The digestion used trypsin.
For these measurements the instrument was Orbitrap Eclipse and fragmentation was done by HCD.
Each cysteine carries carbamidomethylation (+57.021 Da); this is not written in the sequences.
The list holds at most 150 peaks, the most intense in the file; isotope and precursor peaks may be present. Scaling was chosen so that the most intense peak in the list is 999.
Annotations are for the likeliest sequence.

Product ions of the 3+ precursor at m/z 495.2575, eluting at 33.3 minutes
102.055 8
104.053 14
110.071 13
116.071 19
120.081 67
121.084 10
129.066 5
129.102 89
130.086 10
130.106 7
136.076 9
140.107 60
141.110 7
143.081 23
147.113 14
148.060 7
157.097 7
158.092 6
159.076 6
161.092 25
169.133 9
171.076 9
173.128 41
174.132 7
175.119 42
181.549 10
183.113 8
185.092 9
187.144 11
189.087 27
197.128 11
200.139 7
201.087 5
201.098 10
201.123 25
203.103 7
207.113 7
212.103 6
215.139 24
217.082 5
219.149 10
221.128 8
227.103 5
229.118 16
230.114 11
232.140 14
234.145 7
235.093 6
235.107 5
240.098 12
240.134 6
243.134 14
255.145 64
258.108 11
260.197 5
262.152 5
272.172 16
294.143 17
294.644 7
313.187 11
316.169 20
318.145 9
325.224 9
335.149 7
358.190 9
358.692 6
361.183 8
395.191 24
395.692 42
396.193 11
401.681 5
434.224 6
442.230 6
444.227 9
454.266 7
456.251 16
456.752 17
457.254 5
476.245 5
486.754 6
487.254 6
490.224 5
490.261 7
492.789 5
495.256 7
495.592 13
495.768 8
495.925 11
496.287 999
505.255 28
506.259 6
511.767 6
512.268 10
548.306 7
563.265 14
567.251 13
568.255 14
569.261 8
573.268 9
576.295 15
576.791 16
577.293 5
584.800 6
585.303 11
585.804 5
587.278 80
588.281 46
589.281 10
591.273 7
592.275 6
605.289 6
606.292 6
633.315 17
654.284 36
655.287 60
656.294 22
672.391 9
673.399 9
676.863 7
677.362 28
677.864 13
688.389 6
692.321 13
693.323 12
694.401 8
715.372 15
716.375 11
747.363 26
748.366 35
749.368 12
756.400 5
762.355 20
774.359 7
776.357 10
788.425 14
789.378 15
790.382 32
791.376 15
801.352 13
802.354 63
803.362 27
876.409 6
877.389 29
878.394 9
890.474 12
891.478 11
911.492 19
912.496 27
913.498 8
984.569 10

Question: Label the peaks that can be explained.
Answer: y1+ = 175.12 | y2+ = 232.14 | y3+ = 361.18 | y4+ = 490.22 | y5+ = 587.28 | y5++ = 294.14 | y6+ = 715.37 | y6++ = 358.19 | y8+ = 911.49 | y8++ = 456.25 | y10++ = 584.80 | y11++ = 676.86 | b2+ = 316.17 | b3+ = 444.23 | b4+ = 573.27 | y1-NH3+ = 158.09 | y9-H2O++ = 511.77 | prec+++ = 495.26 | imm(E) = 102.06 | imm(M) = 104.05 | y5++ iso1 = 294.64 | y6++ iso1 = 358.69 | y8++ iso1 = 456.75 | y8++ iso2 = 457.25 | y5+ iso1 = 588.28 | y5+ iso2 = 589.28 | y6+ iso1 = 716.38

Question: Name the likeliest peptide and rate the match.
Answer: MK(+56.03)QEPVKPEEGR 90%

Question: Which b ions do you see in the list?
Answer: b2, b3 and b4.

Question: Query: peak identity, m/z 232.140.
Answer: Ion: y2+. m/z: 232.140. Corresponds to the last 2 residues (GR), charge 1+.

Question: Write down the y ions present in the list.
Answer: y1, y2, y3, y4, y5, y6, y8, y10 and y11.